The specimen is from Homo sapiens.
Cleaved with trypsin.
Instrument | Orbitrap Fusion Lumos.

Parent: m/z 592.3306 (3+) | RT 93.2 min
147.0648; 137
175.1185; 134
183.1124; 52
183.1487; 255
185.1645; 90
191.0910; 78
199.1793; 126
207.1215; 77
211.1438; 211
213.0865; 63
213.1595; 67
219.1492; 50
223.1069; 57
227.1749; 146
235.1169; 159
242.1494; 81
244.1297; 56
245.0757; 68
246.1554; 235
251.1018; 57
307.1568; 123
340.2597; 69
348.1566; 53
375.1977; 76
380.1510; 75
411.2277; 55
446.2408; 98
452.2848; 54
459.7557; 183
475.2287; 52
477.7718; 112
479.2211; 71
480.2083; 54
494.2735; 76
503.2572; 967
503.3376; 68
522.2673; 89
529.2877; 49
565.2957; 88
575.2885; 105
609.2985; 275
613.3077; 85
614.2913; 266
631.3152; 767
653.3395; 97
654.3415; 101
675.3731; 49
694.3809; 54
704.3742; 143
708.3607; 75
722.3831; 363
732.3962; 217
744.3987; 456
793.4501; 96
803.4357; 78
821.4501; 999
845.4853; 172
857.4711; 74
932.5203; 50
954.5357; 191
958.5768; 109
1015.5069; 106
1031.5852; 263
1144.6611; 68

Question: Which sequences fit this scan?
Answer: VIDGHSLVPLLQGAEAR, 99%

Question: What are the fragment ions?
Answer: {"y1+": 175.12, "y2+": 246.16, "y3+": 375.20, "y5+": 503.26, "y6+": 631.32, "y7+": 744.40, "y9+": 954.54, "y9++": 477.77, "b2+": 213.16, "b5+": 522.27, "b6+": 609.30, "b7+": 722.38, "b8+": 821.45, "b8++": 411.23, "b9++": 459.76, "b10+": 1031.59, "b11+": 1144.66, "y6-H2O+": 613.31, "y6-NH3+": 614.29, "y6-H2O++": 307.16, "b7-H2O+": 704.37, "b8-H2O+": 803.44, "a2+": 185.16, "a5+": 494.27, "a8+": 793.45, "int PL-CO": 183.15, "int PL": 211.14, "int LQ": 242.15, "int PLLQ": 452.28}
Probably mixed in: LLLLGSGVGTVR, charge 2, m/z 592.87; its peaks: b2+ 227.17, b3+ 340.26, y7+ 675.37, y8+ 732.40, y9+ 845.49